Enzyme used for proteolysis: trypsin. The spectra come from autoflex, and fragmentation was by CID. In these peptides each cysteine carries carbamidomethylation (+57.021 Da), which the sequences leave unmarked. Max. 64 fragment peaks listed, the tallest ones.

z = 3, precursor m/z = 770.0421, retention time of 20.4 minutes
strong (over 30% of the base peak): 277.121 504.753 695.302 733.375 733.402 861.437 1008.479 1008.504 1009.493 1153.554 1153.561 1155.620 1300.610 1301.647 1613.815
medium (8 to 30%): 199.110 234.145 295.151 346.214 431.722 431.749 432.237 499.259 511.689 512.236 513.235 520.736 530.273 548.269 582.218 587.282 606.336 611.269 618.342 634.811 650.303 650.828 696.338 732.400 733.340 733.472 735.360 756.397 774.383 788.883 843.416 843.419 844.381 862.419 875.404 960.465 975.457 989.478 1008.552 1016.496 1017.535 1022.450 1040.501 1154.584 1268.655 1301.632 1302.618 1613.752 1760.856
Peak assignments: y2 at 234.145 | y6 at 618.342 | y7 at 733.375 | y8 at 861.437 | y9 at 1008.504 | y9^2 at 504.753 | y11 at 1268.655 | y14 at 1613.815 | y15 at 1760.856 | y18^2 at 1016.496 | b2 at 277.121 | b5 at 548.269 | b6 at 695.302 | b10 at 1153.561 | b11 at 1300.610 | y8-18 at 843.419 | b8-18 at 875.404 | b9-18 at 1022.450
Candidate: FEISAM[+15.9949]PTFLFFQN[+0.9840]GEVVSK, almost certain, 98%
PTMs: oxidation on M6 and deamidation on N14 | Formula: C108H158N22O32S | Calculated monoisotopic mass: 2307.1133 Da | Precursor mass error: -3.8 ppm | Residues the ladder does not order: F1-E2, I3-A5, P7-F9, G15-V18, S19-K20